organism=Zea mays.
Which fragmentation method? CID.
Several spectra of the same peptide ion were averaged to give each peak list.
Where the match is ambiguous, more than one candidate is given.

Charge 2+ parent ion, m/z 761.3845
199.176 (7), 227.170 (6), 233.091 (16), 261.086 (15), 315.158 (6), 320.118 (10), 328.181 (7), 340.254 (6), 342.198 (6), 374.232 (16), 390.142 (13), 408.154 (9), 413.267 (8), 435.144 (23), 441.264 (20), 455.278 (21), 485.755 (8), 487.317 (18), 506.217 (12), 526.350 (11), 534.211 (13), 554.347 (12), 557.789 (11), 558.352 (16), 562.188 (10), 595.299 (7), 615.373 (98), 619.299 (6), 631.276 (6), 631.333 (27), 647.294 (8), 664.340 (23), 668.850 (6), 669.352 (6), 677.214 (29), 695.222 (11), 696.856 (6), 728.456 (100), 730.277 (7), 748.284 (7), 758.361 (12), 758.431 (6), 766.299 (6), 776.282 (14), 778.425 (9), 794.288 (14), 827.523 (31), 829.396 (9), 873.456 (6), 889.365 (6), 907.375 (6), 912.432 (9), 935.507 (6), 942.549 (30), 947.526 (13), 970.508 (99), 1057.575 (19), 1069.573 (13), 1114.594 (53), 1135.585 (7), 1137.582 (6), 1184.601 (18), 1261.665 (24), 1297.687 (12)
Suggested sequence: EMFGDDVLGALNIK, probability 0.99
Modified residues: none | Elemental formula: C67H108N16O22S | Cleavages seen: 11 of 13 | Order not fixed by the main ion series: N12-K14
Identified fragments:
  233.091 a_2
  261.086 b_2
  320.118 internal FGD
  328.181 internal DVL
  374.232 y_3
  390.142 b_3-H2O
  408.154 b_3
  435.144 internal FGDD
  487.317 y_4
  558.352 y_5
  562.188 b_5-H2O
  615.373 y_6
  631.333 y_12++
  677.214 b_6-H2O
  695.222 b_6
  696.856 y_13++
  728.456 y_7
  766.299 a_7
  776.282 b_7-H2O
  794.288 b_7
  827.523 y_8
  889.365 b_8-H2O
  907.375 b_8
  942.549 y_9
  1057.575 y_10
  1114.594 y_11
  1261.665 y_12